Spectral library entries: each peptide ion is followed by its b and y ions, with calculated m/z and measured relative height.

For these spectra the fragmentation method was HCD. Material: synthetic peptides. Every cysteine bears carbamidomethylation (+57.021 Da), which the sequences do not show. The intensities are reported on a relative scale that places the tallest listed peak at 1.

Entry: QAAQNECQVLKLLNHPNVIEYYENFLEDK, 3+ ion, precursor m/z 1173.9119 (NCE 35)
136.074|0.37 = imm(Y),
147.113|0.31 = y1,
200.103|1.00 = b2,
262.140|0.91 = y2,
271.140|0.79 = b3,
391.182|0.45 = y3,
504.266|0.58 = y4,
651.335|0.29 = y5,
765.378|0.38 = y6,
886.923|0.13 = y14^2,
894.420|0.32 = y7,
1057.484|0.40 = y8,
1125.557|0.32 = y18^2,
1189.605|0.20 = y19^2,
1220.547|0.37 = y9,
1349.590|0.57 = y10,
1462.674|0.39 = y11,
1561.742|0.31 = y12,
1772.838|0.42 = y14

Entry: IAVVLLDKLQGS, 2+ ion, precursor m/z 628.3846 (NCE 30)
106.050|0.03 = y1,
163.071|0.10 = y2,
185.128|1.00 = b2,
284.197|0.90 = b3,
291.130|0.08 = y3,
383.265|0.39 = b4,
404.214|0.04 = y4,
426.781|0.01 = b8^2,
437.256|0.02 = y8^2,
483.323|0.01 = b9^2,
486.790|0.01 = y9^2,
496.349|0.17 = b5,
532.309|0.13 = y5,
609.433|0.04 = b6,
647.336|0.33 = y6,
724.460|0.03 = b7,
760.420|0.41 = y7,
852.555|0.04 = b8,
873.504|0.43 = y8,
965.639|0.07 = b9,
972.572|0.22 = y9,
1071.641|0.07 = y10,
1093.698|0.03 = b10,
1142.678|0.03 = y11,
1150.719|0.01 = b11

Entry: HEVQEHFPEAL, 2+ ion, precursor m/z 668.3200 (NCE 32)
132.102|0.11 = y1,
203.139|0.11 = y2,
267.109|0.66 = b2,
357.184|0.08 = y6^2,
366.177|0.11 = b3,
380.672|0.65 = b6^2,
429.234|0.98 = y4,
454.206|0.44 = b7^2,
494.236|0.23 = b4,
502.733|0.10 = b8^2,
567.254|0.74 = b9^2,
576.303|0.19 = y5,
602.773|0.38 = b10^2,
623.278|0.53 = b5,
760.337|0.86 = b6,
907.406|1.00 = b7,
1069.531|0.20 = y9,
1198.574|0.09 = y10

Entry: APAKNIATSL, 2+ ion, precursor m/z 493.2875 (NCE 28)
132.102|0.32 = y1,
169.097|0.16 = b2,
219.134|1.00 = y2,
240.134|0.04 = b3,
298.182|0.02 = b6^2,
320.182|0.19 = y3,
333.700|0.06 = b7^2,
368.229|0.04 = b4,
384.224|0.10 = b8^2,
391.219|0.04 = y4,
427.740|0.09 = b9^2,
457.769|0.60 = y9^2,
482.272|0.04 = b5,
595.356|0.27 = b6,
666.393|0.55 = b7,
746.441|0.07 = y7,
767.441|0.65 = b8,
817.478|0.24 = y8,
854.473|0.25 = b9,
914.531|0.06 = y9

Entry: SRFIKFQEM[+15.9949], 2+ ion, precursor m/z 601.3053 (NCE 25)
166.053|0.57 = y1,
244.140|0.17 = b2,
295.096|0.54 = y2,
390.232|0.03 = b6^2,
391.209|0.10 = b3,
423.154|0.26 = y3,
454.261|0.15 = b7^2,
504.293|0.83 = b4,
518.782|0.99 = b8^2,
557.789|0.03 = y8^2,
570.223|0.45 = y4,
632.388|1.00 = b5,
698.318|0.37 = y5,
779.456|0.50 = b6,
811.402|0.06 = y6,
907.515|0.69 = b7,
958.470|0.18 = y7,
1036.557|0.31 = b8

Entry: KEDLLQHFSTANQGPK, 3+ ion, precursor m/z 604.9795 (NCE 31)
147.113|0.07 = y1,
244.166|0.16 = y2,
258.145|0.06 = b2,
301.187|0.14 = y3,
373.172|0.07 = b3,
429.246|0.06 = y4,
432.732|0.42 = b7^2,
475.241|0.02 = y9^2,
486.256|0.05 = b4,
506.267|0.22 = b8^2,
543.289|0.09 = y5,
543.770|0.40 = y10^2,
549.783|0.08 = b9^2,
607.799|0.05 = y11^2,
614.326|0.13 = y6,
635.825|0.02 = b11^2,
664.341|0.11 = y12^2,
692.846|0.05 = b12^2,
715.373|0.24 = y7,
720.883|0.10 = y13^2,
727.398|0.31 = b6,
756.876|0.04 = b13^2,
778.397|0.35 = y14^2,
785.386|0.08 = b14^2,
802.405|1.00 = y8,
833.913|0.14 = b15^2,
842.918|0.49 = y15^2,
864.457|0.14 = b7,
949.474|0.47 = y9,
1086.533|0.13 = y10

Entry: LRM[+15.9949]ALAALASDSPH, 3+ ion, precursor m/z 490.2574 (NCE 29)
156.077|0.20 = y1,
209.118|0.01 = b3^2,
244.636|0.02 = b4^2,
253.130|0.58 = y2,
270.192|0.01 = b2,
271.614|0.02 = y5^2,
301.178|0.04 = b5^2,
307.132|0.04 = y6^2,
336.697|0.14 = b6^2,
340.162|0.16 = y3,
363.674|0.04 = y7^2,
372.215|0.22 = b7^2,
417.228|0.02 = b3,
428.757|0.09 = b8^2,
455.188|0.17 = y4,
464.276|0.02 = b9^2,
488.265|0.10 = b4,
542.221|0.75 = y5,
601.349|0.12 = b5,
613.258|0.89 = y6,
672.386|0.36 = b6,
726.342|0.17 = y7,
743.423|1.00 = b7,
797.379|0.07 = y8,
856.507|0.16 = b8,
868.416|0.03 = y9,
927.544|0.01 = b9

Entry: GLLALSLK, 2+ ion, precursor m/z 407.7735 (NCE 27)
147.113|0.06 = y1,
171.113|0.30 = b2,
260.197|0.07 = y2,
284.197|0.10 = b3,
322.721|0.09 = y6^2,
347.229|0.16 = y3,
355.234|0.02 = b4,
379.263|0.01 = y7^2,
460.313|0.28 = y4,
468.318|0.01 = b5,
531.350|0.70 = y5,
555.350|0.01 = b6,
644.434|1.00 = y6

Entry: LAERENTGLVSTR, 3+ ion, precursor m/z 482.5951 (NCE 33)
175.119|0.24 = y1,
185.128|0.18 = b2,
231.637|0.08 = y4^2,
276.167|0.06 = y2,
300.161|0.02 = b5^2,
357.182|0.05 = b6^2,
363.199|0.73 = y3,
407.706|0.03 = b7^2,
436.217|0.06 = b8^2,
462.267|0.93 = y4,
566.807|0.10 = y10^2,
575.351|0.24 = y5,
599.315|0.06 = b5,
631.328|0.76 = y11^2,
632.373|0.37 = y6,
666.847|1.00 = y12^2,
713.358|0.15 = b6,
733.420|0.04 = y7,
814.405|0.04 = b7,
871.427|0.25 = b8,
984.511|0.07 = b9